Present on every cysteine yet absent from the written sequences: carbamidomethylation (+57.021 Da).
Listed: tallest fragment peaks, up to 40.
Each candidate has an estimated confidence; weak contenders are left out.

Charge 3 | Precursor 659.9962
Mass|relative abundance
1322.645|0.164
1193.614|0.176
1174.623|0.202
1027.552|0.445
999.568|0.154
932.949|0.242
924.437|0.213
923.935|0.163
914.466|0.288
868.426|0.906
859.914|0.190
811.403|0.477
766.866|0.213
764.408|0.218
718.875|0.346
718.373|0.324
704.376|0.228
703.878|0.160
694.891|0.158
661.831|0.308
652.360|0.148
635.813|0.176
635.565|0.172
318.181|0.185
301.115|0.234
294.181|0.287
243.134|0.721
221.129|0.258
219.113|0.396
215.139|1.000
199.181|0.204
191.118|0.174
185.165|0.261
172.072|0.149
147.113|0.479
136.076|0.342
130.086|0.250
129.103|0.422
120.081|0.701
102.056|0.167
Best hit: LENGEIETIARFGSGPCK
Confidence: 90%
Molecular formula: C84H136N24O29S; Error: +2.1 ppm; Share of listed intensity explained: 62%; Cleavages seen: 7 of 17; Protein's organism: Homo sapiens; Precursor neutral mass: 1976.967 Da; Order not fixed by the main ion series: G4-E5, T8-C17
Fragment annotation:
  147.113 y(1)+
  1193.614 y(11)+
  1322.645 y(12)+
  661.831 y(12)++
  718.373 y(13)++
  811.403 y(15)++
  868.426 y(16)++
  932.949 y(17)++
  243.134 b(2)+
  129.103 y(1)-H2O+
  130.086 y(1)-NH3+
  859.914 y(16)-NH3++
  923.935 y(17)-H2O++
  924.437 y(17)-NH3++
  215.139 a(2)+
  172.072 int. NG
  301.115 int. ENG
  102.056 imm(E)
  120.081 imm(F)
  718.875 y(13)++ isotope

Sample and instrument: The sample under study is from Homo sapiens. Recorded for this sample: method: Q Exactive, LC-MS/MS. Digested with trypsin. Frag. method: HCD.